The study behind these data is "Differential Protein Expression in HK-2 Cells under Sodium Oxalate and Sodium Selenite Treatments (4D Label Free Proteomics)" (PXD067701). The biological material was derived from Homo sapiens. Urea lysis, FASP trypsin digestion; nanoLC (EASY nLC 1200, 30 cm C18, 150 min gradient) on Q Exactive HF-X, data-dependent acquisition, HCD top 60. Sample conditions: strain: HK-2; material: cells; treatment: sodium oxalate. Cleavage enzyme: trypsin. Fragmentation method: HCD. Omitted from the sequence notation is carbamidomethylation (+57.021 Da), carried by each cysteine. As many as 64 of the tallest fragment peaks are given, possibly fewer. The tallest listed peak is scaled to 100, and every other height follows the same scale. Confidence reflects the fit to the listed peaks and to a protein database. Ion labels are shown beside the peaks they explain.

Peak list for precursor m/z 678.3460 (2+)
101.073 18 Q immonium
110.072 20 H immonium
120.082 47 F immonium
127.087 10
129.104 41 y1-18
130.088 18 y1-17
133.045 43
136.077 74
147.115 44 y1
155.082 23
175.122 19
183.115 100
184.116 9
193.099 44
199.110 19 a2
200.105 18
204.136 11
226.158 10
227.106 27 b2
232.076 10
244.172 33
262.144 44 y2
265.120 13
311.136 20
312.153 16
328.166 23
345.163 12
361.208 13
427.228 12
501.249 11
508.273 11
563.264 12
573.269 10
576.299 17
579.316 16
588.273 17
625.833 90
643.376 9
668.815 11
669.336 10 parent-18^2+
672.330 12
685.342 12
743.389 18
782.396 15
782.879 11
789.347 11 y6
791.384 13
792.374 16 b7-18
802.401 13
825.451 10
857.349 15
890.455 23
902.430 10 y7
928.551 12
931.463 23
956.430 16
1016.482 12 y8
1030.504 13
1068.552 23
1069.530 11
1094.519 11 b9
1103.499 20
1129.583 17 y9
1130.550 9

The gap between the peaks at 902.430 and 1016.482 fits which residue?
Taking the difference yields 114.052, in agreement with asparagine (N), residue mass 114.043.

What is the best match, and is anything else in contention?
PELNLDQFHDK, 0.99

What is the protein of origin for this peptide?
Calnexin (CANX, P27824), residues 172 to 182.